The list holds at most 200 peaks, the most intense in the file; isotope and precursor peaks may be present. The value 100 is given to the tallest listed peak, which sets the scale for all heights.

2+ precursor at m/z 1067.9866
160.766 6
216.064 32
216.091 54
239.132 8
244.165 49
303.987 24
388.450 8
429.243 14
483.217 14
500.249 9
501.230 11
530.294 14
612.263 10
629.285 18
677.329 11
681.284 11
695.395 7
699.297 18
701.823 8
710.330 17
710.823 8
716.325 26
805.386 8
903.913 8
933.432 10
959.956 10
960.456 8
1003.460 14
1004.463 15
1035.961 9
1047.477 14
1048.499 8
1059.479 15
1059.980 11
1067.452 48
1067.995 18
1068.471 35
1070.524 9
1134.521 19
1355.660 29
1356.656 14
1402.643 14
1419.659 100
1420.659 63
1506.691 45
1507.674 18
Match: SELGNQSPSTSNQQM[Oxidation]TGQPK
ID confidence: 99%
Modifications: oxidation on M15 | Explained intensity: 63% | Bond coverage: 12 of 19 | Source protein: Torsin-1A-interacting protein 1 (TOR1AIP1, F1N4E5) | Protein positions: 326-345 | Taxon: Bos taurus | Neutral mass: 2133.959 Da | Order not shown by the fragments: S1-E2, L3-N5, P8-T10, G17-Q18, P19-K20
Peak identities:
244.165,y2
429.243,y4
483.217,b5-18
501.230,b5
530.294,y5
612.263,b6-17
629.285,b6
677.329,y6
699.297,b7-17
701.823,y13-17^2
710.330,y13^2
716.325,b7
805.386,y7
933.432,y8
959.956,y18^2
960.456,y18^2 M+1
1047.477,y9
1059.479,p-17^2
1059.980,p-17^2 M+1
1070.524,y10-64
1134.521,y10
1355.660,y13-64
1356.656,y13-64 M+1
1402.643,y13-17
1419.659,y13
1420.659,y13 M+1
1506.691,y14

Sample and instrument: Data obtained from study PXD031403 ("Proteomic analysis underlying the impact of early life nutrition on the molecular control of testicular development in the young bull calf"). The analysed material came from Bos taurus. Experimental condition: material: testes parenchyma. Proteins were digested with trypsin. Instrument = Q Exactive; fragmentation = HCD.